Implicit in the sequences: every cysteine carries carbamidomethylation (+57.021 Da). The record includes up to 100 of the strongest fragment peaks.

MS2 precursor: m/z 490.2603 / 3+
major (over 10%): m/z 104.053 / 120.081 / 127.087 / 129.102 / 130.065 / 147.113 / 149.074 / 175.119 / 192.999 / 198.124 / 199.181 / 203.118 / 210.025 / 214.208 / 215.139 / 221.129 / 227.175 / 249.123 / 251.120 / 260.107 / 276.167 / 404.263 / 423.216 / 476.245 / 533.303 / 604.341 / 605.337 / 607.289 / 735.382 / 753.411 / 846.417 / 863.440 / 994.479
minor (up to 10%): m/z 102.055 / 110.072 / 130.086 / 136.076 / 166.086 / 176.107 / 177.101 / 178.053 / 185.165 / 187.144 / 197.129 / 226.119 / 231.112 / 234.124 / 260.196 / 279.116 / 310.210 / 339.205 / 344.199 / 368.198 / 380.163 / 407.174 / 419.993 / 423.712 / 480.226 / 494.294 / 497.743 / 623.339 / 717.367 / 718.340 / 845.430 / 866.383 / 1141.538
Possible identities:
* LLTFMQMAETRK: very strong
Molecular formula: C64H109N17O18S2
Calculated monoisotopic mass: 1467.7578 Da
Precursor error: +0.9 ppm
Matched intensity: 75%
Bond coverage: 9 of 11
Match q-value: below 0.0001
Protein match: Eukaryotic translation initiation factor 3 subunit M (DPMN_000778, A0A9D4MK79)
Order not shown by the fragments: T10-R11
Annotated peaks: 102.055: immonium E, 104.053: immonium M, 120.081: immonium F, 129.102: y1-H2O, 130.086: y1-NH3, 147.113: y1, 187.144: internal-LT-CO, 197.129: internal-LT-H2O, 199.181: a2, 215.139: internal-LT, 221.129: internal-TF-CO, 227.175: b2, 231.112: internal-TF-H2O, 249.123: internal-TF, 251.120: internal-FM-CO, 260.107: internal-MQ, 279.116: internal-FM, 310.210: b3-H2O, 368.198: y6^2+, 380.163: internal-TFM, 404.263: y3, 407.174: internal-FMQ, 423.216: y7-H2O^2+, 423.712: y7-NH3^2+, 497.743: y8^2+, 533.303: y4, 604.341: y5, 717.367: b6-NH3, 735.382: y6, 845.430: y7-H2O, 846.417: y7-NH3, 863.440: y7, 994.479: y8, 1141.538: y9

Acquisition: Source species: Dreissena polymorpha. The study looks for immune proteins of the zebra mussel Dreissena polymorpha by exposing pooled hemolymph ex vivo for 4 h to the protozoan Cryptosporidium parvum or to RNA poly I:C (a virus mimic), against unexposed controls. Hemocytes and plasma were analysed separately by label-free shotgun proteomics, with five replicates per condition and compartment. Protein digestion was performed with trypsin. MS/MS acquired on Q Exactive HF.